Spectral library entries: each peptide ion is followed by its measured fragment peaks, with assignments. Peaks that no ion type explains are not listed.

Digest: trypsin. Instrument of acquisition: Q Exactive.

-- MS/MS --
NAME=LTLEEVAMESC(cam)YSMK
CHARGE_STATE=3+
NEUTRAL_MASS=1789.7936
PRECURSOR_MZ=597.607
(1035.403, 216) y8
(904.360, 575) y7
(775.311, 813) y6
(688.282, 328) y5
(528.250, 417) y4
(473.226, 219) int. TLEE
(411.133, 180) int. SC(cam)Y
(372.177, 357) int. LEE
(365.186, 625) y3
(344.183, 166) int. TLE
(278.154, 344) y2
(261.091, 170) int. ME
(259.093, 304) int. EE
(248.071, 255) int. SC(cam)
(243.135, 436) int. LE
(233.096, 202) int. ME-CO
(215.140, 663) b2
(197.129, 211) b2-H2O
(187.145, 648) a2
(147.113, 531) y1
(136.076, 494) immonium Y
(133.043, 210) immonium C(cam)
(130.087, 265) y1-NH3
(129.103, 697) y1-H2O
(104.054, 999) immonium M
(102.056, 593) immonium E
Confidence: 99%

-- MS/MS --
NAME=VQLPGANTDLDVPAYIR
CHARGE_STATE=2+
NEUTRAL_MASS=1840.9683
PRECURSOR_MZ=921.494
(1614.844, 28) y15
(1501.769, 999) y14
(1484.739, 46) y14-NH3
(1404.718, 158) y13
(1347.688, 43) y12
(1276.645, 221) y11
(1162.607, 234) y10
(1061.570, 270) y9
(946.538, 421) y8
(833.453, 302) y7
(718.425, 866) y6
(619.358, 678) y5
(602.330, 88) y5-NH3
(556.236, 158) int. PGANTD
(451.266, 48) y3
(341.219, 67) b3
(340.162, 162) int. PGAN
(332.160, 47) int. PAY
(288.204, 41) y2
(271.178, 27) y2-NH3
(228.135, 970) b2
(226.119, 150) int. PGA
(216.100, 38) int. NT
(211.108, 190) b2-NH3
(200.140, 59) a2
(175.119, 216) y1
(155.082, 219) int. PG
(136.076, 64) immonium Y
Confidence: 99%

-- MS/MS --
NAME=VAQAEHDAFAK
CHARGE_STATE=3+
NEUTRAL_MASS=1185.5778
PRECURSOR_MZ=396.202
(888.413, 101) y8
(688.340, 299) y6
(551.287, 215) y5
(500.229, 111) y9-NH3²⁺
(471.200, 233) int. HDAF
(453.175, 453) int. AEHD
(436.254, 240) y4
(382.136, 233) int. EHD
(364.126, 95) int. EHD-H2O
(324.130, 239) int. HDA
(271.141, 152) int. AQA
(253.093, 337) int. HD
(218.150, 497) y2
(200.103, 480) int. AQ
(171.113, 346) b2
(147.113, 830) y1
(143.118, 712) a2
(130.087, 924) y1-NH3
(129.103, 999) y1-H2O
(120.081, 764) immonium F
(110.072, 734) immonium H
(102.056, 131) immonium E
(101.071, 253) immonium Q
Confidence: 99%

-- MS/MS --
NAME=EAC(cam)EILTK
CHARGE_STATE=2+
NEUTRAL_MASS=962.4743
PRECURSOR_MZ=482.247
(763.402, 285) y6
(745.391, 79) y6-H2O
(603.372, 266) y5
(585.363, 111) y5-H2O
(474.330, 296) y4
(472.151, 166) b4-H2O
(403.165, 419) int. C(cam)EI
(361.246, 510) y3
(361.119, 113) b3
(343.108, 543) b3-H2O
(290.081, 719) int. C(cam)E
(262.086, 135) int. C(cam)E-CO
(248.161, 947) y2
(243.135, 137) int. EI
(230.150, 217) y2-H2O
(215.140, 284) int. LT
(187.145, 99) int. LT-CO
(183.077, 371) b2-H2O
(173.093, 397) a2
(147.113, 801) y1
(133.043, 999) immonium C(cam)
(130.087, 493) y1-NH3
(129.103, 626) y1-H2O
(102.056, 327) a1
Confidence: 99%

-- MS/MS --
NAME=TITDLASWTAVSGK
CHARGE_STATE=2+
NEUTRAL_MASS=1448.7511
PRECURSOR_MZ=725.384
(1235.618, 100) y12
(1134.585, 29) y11
(1019.536, 34) y10
(906.463, 123) y9
(835.425, 149) y8
(748.390, 54) y7
(562.316, 76) y6
(461.272, 39) y5
(431.213, 24) b4
(390.235, 68) y4
(330.165, 45) int. ITD
(291.167, 180) y3
(229.119, 26) int. DL
(217.083, 79) int. TD
(215.139, 235) b2
(204.135, 63) y2
(201.123, 25) int. DL-CO
(187.144, 999) a2
(173.092, 25) int. TA
(159.092, 39) immonium W
(147.113, 70) y1
(130.087, 55) y1-NH3
(129.102, 190) y1-H2O
Confidence: 99%